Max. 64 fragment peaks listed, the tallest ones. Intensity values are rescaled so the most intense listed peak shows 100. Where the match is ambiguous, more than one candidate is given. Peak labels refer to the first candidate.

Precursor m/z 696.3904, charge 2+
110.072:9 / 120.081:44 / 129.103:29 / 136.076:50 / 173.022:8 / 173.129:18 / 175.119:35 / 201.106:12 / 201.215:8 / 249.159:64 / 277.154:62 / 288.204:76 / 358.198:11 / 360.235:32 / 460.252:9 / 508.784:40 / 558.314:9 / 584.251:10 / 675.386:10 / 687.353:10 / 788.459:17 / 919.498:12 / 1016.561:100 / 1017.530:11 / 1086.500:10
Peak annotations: imm(Y) (136.08), y(1) (175.12), a(2) (249.16), b(2) (277.15), y(3) (360.24), y(8)^2 (460.25), y(9)^2 (508.78), y(10)^2 (558.31), y(6) (675.39), y(7) (788.46), y(8) (919.50), y(9) (1016.56)
Best candidate: YIVPMLTVDGKR (confidence 0.99)
Explained intensity: 63%
Bonds covered: 7 of 11
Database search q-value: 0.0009
Taxon: Homo sapiens
Order taken from the database: Y1-I2, T7-D9, G10-K11

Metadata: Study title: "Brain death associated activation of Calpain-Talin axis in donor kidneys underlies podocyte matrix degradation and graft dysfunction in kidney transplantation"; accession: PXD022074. Sample species: Homo sapiens. Sample details: run type: fraction series; material: kidney cortex biopsy, pooled; fraction: gel slice 22. Enzymatic digestion was performed using trypsin. Tandem mass spectra were obtained on Q Exactive HF.